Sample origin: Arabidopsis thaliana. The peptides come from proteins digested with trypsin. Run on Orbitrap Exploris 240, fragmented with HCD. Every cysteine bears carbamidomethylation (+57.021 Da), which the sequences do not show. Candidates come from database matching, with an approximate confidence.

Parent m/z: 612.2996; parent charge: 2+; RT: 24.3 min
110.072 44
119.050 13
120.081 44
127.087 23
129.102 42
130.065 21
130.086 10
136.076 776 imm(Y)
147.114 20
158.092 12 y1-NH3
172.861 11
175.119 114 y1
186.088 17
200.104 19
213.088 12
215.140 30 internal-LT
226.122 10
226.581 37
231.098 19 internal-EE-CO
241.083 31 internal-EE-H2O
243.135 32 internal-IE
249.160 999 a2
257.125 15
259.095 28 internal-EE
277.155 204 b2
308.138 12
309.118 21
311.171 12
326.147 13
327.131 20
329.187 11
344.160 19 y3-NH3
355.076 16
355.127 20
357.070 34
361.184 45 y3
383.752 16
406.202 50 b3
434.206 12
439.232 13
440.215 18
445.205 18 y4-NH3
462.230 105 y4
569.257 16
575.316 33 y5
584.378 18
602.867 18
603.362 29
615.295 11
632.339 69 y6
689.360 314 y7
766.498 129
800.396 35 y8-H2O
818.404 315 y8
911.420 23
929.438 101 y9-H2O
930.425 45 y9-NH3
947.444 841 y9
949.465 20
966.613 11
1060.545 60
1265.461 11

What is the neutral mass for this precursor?
A neutral mass of 1222.585 Da follows from (m/z − 1.00728) × 2.

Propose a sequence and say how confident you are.
YIEEGGLTGER [confident, 99%]

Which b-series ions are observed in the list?
b2 and b3.

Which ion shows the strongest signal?
m/z 249.160 is labelled a2, which refers to the first 2 residues (YI), charge 1+, minus CO.

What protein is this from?
T6K12.12 protein (T6K12.12, Q9M8Y2), residues 439 to 449; the same sequence is also encoded elsewhere (other genes: 3).